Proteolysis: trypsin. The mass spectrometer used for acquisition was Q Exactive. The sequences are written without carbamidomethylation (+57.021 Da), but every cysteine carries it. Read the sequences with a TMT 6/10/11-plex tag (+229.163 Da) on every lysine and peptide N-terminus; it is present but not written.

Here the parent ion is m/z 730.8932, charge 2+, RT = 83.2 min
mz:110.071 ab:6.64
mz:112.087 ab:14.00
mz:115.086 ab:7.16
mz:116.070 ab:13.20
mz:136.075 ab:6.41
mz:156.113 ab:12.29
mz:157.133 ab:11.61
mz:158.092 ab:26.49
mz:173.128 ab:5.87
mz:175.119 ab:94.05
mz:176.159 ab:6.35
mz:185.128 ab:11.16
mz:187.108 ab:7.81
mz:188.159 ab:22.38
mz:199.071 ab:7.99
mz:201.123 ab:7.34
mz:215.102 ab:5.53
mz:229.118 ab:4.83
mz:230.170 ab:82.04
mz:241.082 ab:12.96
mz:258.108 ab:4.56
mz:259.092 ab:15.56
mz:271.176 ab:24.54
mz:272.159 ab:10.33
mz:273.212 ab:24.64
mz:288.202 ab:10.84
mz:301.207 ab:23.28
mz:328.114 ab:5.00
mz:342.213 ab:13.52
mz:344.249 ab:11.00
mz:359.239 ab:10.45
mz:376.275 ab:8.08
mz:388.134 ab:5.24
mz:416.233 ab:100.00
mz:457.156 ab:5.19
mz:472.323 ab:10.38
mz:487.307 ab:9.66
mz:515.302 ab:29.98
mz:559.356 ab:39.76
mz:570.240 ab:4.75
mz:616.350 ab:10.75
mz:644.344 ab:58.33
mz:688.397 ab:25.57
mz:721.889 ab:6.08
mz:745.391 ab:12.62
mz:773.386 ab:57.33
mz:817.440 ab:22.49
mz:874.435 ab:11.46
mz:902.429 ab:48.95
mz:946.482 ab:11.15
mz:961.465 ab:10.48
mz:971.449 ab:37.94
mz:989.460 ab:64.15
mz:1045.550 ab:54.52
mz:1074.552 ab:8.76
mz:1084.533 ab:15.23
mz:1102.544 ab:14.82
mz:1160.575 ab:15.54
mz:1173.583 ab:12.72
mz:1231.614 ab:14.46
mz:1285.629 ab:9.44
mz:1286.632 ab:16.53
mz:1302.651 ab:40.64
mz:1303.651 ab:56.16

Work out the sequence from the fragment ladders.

The precursor m/z of 730.8932 at charge 2+ translates to a neutral mass of 1459.772 Da.

y ladder, starting at 19.018 for water plus a proton, read from the C-terminus:
y1 175.119: +156.101 = R
y2 288.202: +113.083 = L/I
y3 359.239: +71.037 = A
y4 472.323: +113.084 = L/I
y5 559.356: +87.033 = S
y6 688.397: +129.041 = E
y7 817.440: +129.043 = E
y8 946.482: +129.042 = E
y9 1045.550: +99.068 = V
y10 1160.575: +115.025 = D
Gap from the last y ion to MH+: 300.20 = A with the terminal +229.16

With a proton (1.007) as the starting point, the b ladder from the N-terminus reads:
b1 301.207: +300.200 = A with the terminal +229.16
b2 416.233: +115.026 = D
b3 515.302: +99.069 = V
b4 644.344: +129.042 = E
b5 773.386: +129.042 = E
b6 902.429: +129.043 = E
b7 989.460: +87.031 = S
b8 1102.544: +113.084 = L/I
b9 1173.583: +71.039 = A
MH+ less water exceeds the last b ion by 269.19, corresponding to tentatively L/I + R, order unknown

Match: ADVEEESLALR, calculated mass 1459.772 Da. Telling L from I takes more than these masses.

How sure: 99%
Identified fragments: 175.119 y1 | 288.202 y2 | 359.239 y3 | 472.323 y4 | 559.356 y5 | 688.397 y6 | 817.440 y7 | 946.482 y8 | 1045.550 y9 | 1160.575 y10 | 301.207 b1 | 416.233 b2 | 515.302 b3 | 644.344 b4 | 773.386 b5 | 902.429 b6 | 989.460 b7 | 1102.544 b8 | 1173.583 b9 | 158.092 y1-NH3 | 271.176 y2-NH3 | 342.213 y3-NH3 | 971.449 b7-H2O | 1084.533 b8-H2O | 273.212 a1 | 487.307 a3 | 616.350 a4 | 745.391 a5 | 874.435 a6 | 961.465 a7 | 1074.552 a8 | 721.889 precursor-H2O++ | 157.133 int(LA-CO) | 173.128 int(SL-CO) | 185.128 int(LA) | 187.108 int(DV-CO) | 201.123 int(SL) | 215.102 int(DV) | 229.118 int(VE) | 241.082 int(EE-H2O) | 259.092 int(EE) | 272.159 int(SLA) | 388.134 int(EEE) | 112.087 imm(R-NH3) | 230.170 cleaved tag